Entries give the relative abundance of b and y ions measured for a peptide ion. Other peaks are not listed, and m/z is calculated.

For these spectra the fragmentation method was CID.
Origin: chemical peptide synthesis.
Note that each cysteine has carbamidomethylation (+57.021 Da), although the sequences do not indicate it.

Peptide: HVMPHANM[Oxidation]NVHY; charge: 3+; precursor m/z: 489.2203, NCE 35
182.081 140 y(1)
209.608 50 y(3)++
237.135 90 b(2)
266.629 50 y(4)++
301.647 200 b(5)++
319.140 90 y(2)
337.166 70 b(6)++
340.147 10 y(5)++
368.175 40 b(3)
394.187 50 b(7)++
397.169 110 y(6)++
418.208 40 y(3)
432.687 80 y(7)++
465.228 50 b(4)
467.705 999 b(8)++
501.217 110 y(8)++
524.726 80 b(9)++
532.251 20 y(4)
549.743 90 y(9)++
574.260 250 b(10)++
602.287 60 b(5)
615.263 180 y(10)++
642.790 180 b(11)++
664.797 130 y(11)++
679.287 30 y(5)
793.330 90 y(6)
864.367 50 y(7)

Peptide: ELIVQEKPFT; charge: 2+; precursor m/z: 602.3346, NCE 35
243.134 193 b(2)
267.134 48 y(2)
311.166 32 y(5)++
356.218 210 b(3)
364.187 242 y(3)
375.195 48 y(6)++
420.745 32 b(7)++
424.729 145 y(7)++
455.286 274 b(4)
469.271 64 b(8)++
481.271 274 y(8)++
492.282 451 y(4)
537.813 210 y(9)++
542.805 628 b(9)++
583.345 999 b(5)
621.324 532 y(5)
712.388 258 b(6)
749.383 758 y(6)
840.483 193 b(7)
848.451 660 y(7)
937.535 16 b(8)
961.535 226 y(8)
1084.604 129 b(9)

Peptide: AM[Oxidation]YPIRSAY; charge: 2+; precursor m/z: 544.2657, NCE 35
182.081 180 y(1)
219.080 310 b(2)
253.118 20 y(2)
340.150 40 y(3)
353.698 30 y(6)++
374.694 40 b(6)++
382.143 430 b(3)
418.210 40 b(7)++
435.229 150 y(7)++
453.729 619 b(8)++
479.196 20 b(4)
496.251 150 y(4)
508.747 40 y(8)++
592.280 80 b(5)
609.336 30 y(5)
706.388 999 y(6)
748.381 110 b(6)
835.413 40 b(7)
869.452 819 y(7)
906.450 519 b(8)

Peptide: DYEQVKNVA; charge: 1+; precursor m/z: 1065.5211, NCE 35
408.140 30 b(3)
431.261 70 y(4)
530.330 40 y(5)
536.199 100 b(4)
635.267 300 b(5)
658.388 20 y(6)
763.362 30 b(6)
787.431 20 y(7)
877.405 220 b(7)
950.494 130 y(8)
976.473 999 b(8)

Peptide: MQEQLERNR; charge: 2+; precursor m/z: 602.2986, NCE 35
175.119 136 y(1)
260.106 409 b(2)
289.162 272 y(2)
389.149 227 b(3)
408.228 999 y(6)++
445.263 636 y(3)
472.749 227 y(7)++
515.243 136 b(8)++
517.208 182 b(4)
536.778 409 y(8)++
574.306 772 y(4)
630.292 136 b(5)
687.390 91 y(5)
759.334 136 b(6)
815.448 91 y(6)
915.435 227 b(7)
944.491 91 y(7)
1029.478 545 b(8)

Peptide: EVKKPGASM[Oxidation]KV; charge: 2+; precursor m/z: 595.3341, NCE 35
229.118 21 b(2)
246.181 62 y(2)
357.213 42 b(3)
393.217 42 y(3)
417.231 42 y(8)++
480.249 62 y(4)
481.279 437 y(9)++
485.308 146 b(4)
530.813 562 y(10)++
536.795 583 b(10)++
551.286 42 y(5)
608.307 21 y(6)
705.360 999 y(7)
710.420 21 b(7)
833.455 375 y(8)
944.487 62 b(9)
961.550 104 y(9)

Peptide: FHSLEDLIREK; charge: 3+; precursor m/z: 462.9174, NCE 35
147.113 20 y(1)
285.135 330 b(2)
329.716 410 y(5)++
372.167 20 b(3)
387.229 80 y(6)++
432.257 50 y(3)
451.751 400 y(7)++
508.293 50 y(8)++
545.341 80 y(4)
551.809 999 y(9)++
556.298 20 b(9)++
614.293 30 b(5)
620.338 190 y(10)++
658.425 20 y(5)
729.320 130 b(6)
773.452 20 y(6)
842.404 20 b(7)

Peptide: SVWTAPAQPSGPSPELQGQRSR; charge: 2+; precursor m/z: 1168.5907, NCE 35
474.235 83 b(4)
545.272 83 b(5)
603.332 83 y(5)
656.342 55 y(12)++
699.858 28 y(13)++
713.362 55 b(7)
731.391 83 y(6)
748.384 416 y(14)++
812.414 139 y(15)++
841.420 55 b(8)
844.475 805 y(7)
847.932 83 y(16)++
896.458 999 y(17)++
931.977 611 y(18)++
973.517 222 y(8)
982.501 361 y(19)++
1025.505 55 b(10)
1038.019 55 b(20)++
1070.570 305 y(9)
1075.541 416 y(20)++
1081.535 55 b(21)++
1082.526 83 b(11)
1125.075 278 y(21)++
1157.602 28 y(10)
1254.655 222 y(11)
1266.611 28 b(13)
1311.676 222 y(12)
1363.664 55 b(14)
1398.708 55 y(13)
1492.707 111 b(15)
1495.761 500 y(14)
1605.791 55 b(16)
1623.820 55 y(15)
1733.849 55 b(17)
1791.910 250 y(17)
1862.947 28 y(18)

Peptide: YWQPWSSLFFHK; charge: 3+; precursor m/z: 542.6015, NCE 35
284.172 38 y(2)
350.150 672 b(2)
389.716 38 y(6)++
431.240 38 y(3)
433.232 58 y(7)++
478.208 173 b(3)
526.272 58 y(8)++
574.798 826 y(9)++
575.261 999 b(4)
578.309 135 y(4)
638.827 788 y(10)++
691.393 38 y(5)
731.867 250 y(11)++
740.346 58 b(11)++
778.425 58 y(6)
865.457 96 y(7)
1148.589 38 y(9)

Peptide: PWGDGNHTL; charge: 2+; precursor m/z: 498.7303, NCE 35
233.150 70 y(2)
242.629 50 y(4)++
284.139 370 b(2)
328.654 10 y(6)++
341.161 50 b(3)
357.164 10 y(7)++
370.208 40 y(3)
382.659 170 b(7)++
433.183 999 b(8)++
450.204 40 y(8)++
456.188 150 b(4)
484.251 80 y(4)
541.273 100 y(5)
627.252 20 b(6)
656.300 50 y(6)
713.321 529 y(7)
764.311 100 b(7)
865.359 40 b(8)
899.401 90 y(8)